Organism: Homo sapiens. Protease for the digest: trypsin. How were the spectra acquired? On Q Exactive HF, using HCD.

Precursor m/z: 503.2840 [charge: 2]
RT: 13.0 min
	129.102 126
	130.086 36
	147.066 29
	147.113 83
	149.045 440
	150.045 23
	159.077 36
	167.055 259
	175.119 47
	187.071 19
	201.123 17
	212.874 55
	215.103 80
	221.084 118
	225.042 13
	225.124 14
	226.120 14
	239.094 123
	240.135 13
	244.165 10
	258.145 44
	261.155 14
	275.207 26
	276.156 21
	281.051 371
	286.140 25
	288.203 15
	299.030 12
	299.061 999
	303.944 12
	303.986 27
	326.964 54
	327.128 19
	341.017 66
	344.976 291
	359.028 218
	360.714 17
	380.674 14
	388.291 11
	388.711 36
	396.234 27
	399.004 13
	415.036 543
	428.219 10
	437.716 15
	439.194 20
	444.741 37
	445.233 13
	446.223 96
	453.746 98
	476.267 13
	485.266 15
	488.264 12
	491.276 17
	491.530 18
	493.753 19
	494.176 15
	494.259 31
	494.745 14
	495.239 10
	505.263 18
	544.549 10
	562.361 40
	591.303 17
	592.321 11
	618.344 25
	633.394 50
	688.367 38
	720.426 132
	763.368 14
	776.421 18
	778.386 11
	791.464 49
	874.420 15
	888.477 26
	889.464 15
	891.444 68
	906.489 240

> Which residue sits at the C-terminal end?
Lysine [K].

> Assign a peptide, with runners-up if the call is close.
* VN[+0.9840]ASASSLKK - 0.99

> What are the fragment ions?
147.113 is y(1) | 275.207 is y(2) | 388.291 is y(3) | 562.361 is y(5) | 633.394 is y(6) | 720.426 is y(7) | 360.714 is y(7)++ | 791.464 is y(8) | 396.234 is y(8)++ | 906.489 is y(9) | 453.746 is y(9)++ | 215.103 is b(2) | 286.140 is b(3) | 129.102 is y(1)-H2O | 130.086 is y(1)-NH3 | 888.477 is y(9)-H2O | 889.464 is y(9)-NH3 | 444.741 is y(9)-H2O++ | 445.233 is y(9)-NH3++ | 258.145 is a(3)